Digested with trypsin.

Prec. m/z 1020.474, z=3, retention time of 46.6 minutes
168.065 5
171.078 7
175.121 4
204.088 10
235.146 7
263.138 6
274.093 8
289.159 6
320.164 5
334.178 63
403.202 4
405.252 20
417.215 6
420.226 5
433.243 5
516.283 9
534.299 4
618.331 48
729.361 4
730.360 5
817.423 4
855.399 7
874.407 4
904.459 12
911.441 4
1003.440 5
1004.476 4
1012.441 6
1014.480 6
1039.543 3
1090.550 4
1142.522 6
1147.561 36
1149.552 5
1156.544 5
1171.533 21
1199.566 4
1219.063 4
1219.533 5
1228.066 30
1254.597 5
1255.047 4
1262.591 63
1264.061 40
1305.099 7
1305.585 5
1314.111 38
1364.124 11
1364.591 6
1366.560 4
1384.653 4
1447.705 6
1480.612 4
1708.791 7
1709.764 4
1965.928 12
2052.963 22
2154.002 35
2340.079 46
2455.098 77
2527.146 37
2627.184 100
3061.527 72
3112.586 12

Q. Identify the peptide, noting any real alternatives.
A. LGYVTADGETSGSITC[+57.0215]GKDGWSAQPTC[+57.0215]IK (0.99)

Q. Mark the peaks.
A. y3+ = 420.226; y5+ = 618.331; y7+ = 817.423; y8+ = 904.459; y9+ = 1090.550; y10+ = 1147.561; y11+ = 1262.591; y13+ = 1447.705; y15+ = 1708.791; y16++ = 911.441; y18+ = 1965.928; y19+ = 2052.963; y20+ = 2154.002; y22+ = 2340.079; y23+ = 2455.098; y23++ = 1228.066; y25+ = 2627.184; y25++ = 1314.111; b3+ = 334.178; b4+ = 433.243; b5+ = 534.299; y3-NH3+ = 403.202; y6-NH3+ = 729.361; y23-H2O++ = 1219.063; y23-NH3++ = 1219.533; y24-NH3++ = 1255.047; y25-H2O++ = 1305.099; y25-NH3++ = 1305.585; b5-H2O+ = 516.283; a4+ = 405.252; prec-H2O+++ = 1014.480; YV-CO internal = 235.146; YV internal = 263.138; GYV internal = 320.164

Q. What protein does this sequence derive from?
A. Complement factor H (CFH, P08603), residues 479 to 507.